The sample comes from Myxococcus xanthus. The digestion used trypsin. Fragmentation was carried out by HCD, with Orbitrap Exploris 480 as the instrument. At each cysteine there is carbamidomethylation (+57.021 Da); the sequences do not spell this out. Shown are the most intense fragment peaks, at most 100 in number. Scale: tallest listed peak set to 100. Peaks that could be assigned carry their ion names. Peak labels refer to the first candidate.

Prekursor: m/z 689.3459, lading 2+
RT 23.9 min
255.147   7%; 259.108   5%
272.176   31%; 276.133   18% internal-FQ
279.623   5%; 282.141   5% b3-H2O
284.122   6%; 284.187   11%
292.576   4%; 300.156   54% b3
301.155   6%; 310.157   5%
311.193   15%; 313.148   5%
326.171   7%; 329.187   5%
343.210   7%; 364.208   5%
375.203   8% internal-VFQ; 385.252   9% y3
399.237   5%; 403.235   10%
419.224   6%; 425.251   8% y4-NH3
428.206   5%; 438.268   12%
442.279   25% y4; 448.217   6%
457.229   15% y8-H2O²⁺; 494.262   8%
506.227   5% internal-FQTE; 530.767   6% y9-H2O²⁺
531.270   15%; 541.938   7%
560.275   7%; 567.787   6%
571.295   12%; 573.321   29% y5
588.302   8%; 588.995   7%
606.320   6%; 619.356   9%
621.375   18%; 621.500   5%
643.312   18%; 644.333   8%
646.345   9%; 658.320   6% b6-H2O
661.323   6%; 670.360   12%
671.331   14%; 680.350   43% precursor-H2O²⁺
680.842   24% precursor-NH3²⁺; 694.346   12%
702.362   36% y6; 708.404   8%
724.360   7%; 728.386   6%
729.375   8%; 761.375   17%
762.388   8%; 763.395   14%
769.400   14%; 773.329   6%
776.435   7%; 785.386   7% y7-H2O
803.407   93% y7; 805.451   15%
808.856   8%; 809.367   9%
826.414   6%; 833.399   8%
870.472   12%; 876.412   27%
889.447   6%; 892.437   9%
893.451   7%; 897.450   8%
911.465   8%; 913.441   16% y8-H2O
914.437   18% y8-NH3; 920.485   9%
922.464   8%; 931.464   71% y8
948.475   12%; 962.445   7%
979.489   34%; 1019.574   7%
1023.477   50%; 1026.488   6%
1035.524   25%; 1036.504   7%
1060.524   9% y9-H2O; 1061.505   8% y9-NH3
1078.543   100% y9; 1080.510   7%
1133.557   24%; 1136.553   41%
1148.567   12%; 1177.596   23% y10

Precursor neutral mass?
1376.677 Da, calculated as (m/z − 1.00728) × 2.

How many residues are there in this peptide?
Residue count: 12.

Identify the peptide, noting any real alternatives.
1. AEVFQTEMGPLR - very strong